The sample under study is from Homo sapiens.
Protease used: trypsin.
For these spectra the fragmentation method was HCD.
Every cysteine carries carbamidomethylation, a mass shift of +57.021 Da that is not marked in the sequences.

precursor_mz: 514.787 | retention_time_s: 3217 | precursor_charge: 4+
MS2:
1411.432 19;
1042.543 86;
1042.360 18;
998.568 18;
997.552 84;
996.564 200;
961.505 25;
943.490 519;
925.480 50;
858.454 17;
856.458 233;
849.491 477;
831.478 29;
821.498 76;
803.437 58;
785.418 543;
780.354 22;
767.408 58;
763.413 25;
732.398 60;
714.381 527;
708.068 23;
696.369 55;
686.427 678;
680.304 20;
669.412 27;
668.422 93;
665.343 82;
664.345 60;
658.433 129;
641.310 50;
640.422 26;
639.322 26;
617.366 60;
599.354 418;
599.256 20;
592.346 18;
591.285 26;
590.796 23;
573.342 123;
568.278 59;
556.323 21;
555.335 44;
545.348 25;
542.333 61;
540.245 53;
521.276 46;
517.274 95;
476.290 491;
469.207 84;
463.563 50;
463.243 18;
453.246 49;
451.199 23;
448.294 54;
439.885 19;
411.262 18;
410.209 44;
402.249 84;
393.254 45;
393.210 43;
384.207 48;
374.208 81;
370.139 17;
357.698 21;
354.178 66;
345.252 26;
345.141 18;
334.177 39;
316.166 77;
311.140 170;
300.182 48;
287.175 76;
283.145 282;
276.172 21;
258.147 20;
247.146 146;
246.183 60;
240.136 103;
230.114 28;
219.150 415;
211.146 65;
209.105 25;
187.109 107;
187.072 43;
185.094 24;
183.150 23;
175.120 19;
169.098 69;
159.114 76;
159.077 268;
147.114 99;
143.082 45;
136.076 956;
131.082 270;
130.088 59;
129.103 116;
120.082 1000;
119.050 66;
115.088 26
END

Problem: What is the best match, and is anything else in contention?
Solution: KFSLPLYFVSAADGTNVVK, 99%

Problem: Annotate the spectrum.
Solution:
mz,ion
147.11,y1
246.18,y2
345.25,y3
617.37,y6
732.40,y7
803.44,y8
961.51,y10
276.17,b2
476.29,b4
573.34,b5
287.18,b5++
686.43,b6
849.49,b7
996.56,b8
129.10,y1-H2O
130.09,y1-NH3
542.33,y5-H2O
599.35,y6-H2O
300.18,y6-H2O++
714.38,y7-H2O
357.70,y7-H2O++
785.42,y8-H2O
393.21,y8-H2O++
856.46,y9-H2O
943.49,y10-H2O
555.34,b5-H2O
668.42,b6-H2O
831.48,b7-H2O
448.29,a4
545.35,a5
658.43,a6
821.50,a7
115.09,int AA-CO
131.08,int SA-CO
143.08,int AA
159.08,int SA
159.11,int VS-CO
169.10,int VS-H2O
183.15,int LP-CO
187.07,int AD
187.11,int VS
211.15,int LP
219.15,int FV-CO
230.11,int SAA
240.14,int VSA-H2O
247.15,int FV
258.15,int VSA
283.15,int YF-CO
311.14,int YF
316.17,int FVS-H2O
334.18,int FVS
345.14,int SAAD
374.21,int PLY
410.21,int YFV
411.26,int SLPL
521.28,int PLYF
120.08,imm(F)
136.08,imm(Y)